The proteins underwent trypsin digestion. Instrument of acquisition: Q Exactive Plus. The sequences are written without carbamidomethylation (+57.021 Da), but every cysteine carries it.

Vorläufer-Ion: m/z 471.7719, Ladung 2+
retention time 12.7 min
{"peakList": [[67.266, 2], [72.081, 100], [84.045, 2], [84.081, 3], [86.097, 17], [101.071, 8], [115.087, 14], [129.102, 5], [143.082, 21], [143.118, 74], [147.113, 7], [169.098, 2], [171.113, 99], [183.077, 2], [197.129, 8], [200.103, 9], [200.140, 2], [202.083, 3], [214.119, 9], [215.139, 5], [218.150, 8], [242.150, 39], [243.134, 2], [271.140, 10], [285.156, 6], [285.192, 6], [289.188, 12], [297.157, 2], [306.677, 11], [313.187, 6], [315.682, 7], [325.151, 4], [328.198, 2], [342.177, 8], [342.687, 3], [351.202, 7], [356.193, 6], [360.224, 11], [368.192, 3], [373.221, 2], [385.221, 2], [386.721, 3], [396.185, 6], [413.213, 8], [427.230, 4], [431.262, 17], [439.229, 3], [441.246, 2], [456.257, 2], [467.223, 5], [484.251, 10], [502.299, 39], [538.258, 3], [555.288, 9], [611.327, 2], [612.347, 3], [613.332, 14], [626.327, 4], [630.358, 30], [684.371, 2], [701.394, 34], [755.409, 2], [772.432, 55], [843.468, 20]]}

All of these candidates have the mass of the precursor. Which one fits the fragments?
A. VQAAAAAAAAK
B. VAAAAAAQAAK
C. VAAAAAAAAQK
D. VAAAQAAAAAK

Candidate D: VAAAQAAAAAK. Matched b and y ion counts: 8 for A, 13 for B, 11 for C and 17 for D.

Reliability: 99%
Marked peaks:
147.113	y1
218.150	y2
289.188	y3
360.224	y4
431.262	y5
502.299	y6
630.358	y7
315.682	y7++
701.394	y8
351.202	y8++
772.432	y9
386.721	y9++
843.468	y10
171.113	b2
242.150	b3
313.187	b4
441.246	b5
129.102	y1-H2O
200.140	y2-H2O
613.332	y7-NH3
684.371	y8-NH3
342.687	y8-NH3++
755.409	y9-NH3
143.118	a2
285.192	a4
115.087	int(AA-CO)
143.082	int(AA)
200.103	int(AQ)
214.119	int(AAA)
271.140	int(AAQ)
285.156	int(AAAA)
342.177	int(AAAQ)
72.081	imm(V)
84.045	imm(Q-NH3)
84.081	imm(K-NH3)
101.071	imm(Q)